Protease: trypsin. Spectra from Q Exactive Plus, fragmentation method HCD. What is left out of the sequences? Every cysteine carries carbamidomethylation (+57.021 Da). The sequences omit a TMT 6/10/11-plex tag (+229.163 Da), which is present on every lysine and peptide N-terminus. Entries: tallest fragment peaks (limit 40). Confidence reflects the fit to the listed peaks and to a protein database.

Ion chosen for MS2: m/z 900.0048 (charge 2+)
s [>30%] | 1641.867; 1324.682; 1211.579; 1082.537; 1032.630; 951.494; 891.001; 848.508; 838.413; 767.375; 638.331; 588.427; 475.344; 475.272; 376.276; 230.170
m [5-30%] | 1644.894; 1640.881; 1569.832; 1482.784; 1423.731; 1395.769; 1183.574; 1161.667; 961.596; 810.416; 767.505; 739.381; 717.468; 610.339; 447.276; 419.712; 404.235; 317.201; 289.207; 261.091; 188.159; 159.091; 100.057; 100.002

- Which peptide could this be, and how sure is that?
  SSAYEALMEIVK (99%)

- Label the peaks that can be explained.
  y1 (376.276), y2 (475.344), y3 (588.427), y4 (717.468), y5 (848.508), y6 (961.596), y7 (1032.630), y8 (1161.667), y10 (1395.769), y11 (1482.784), b1 (317.201), b2 (404.235), b3 (475.272), b4 (638.331), b5 (767.375), b6 (838.413), b7 (951.494), b8 (1082.537), b9 (1211.579), b11 (1423.731), a1 (289.207), a3 (447.276), a4 (610.339), a5 (739.381), a6 (810.416), prec-H2O++ (891.001), internal ME (261.091), cleaved tag (230.170)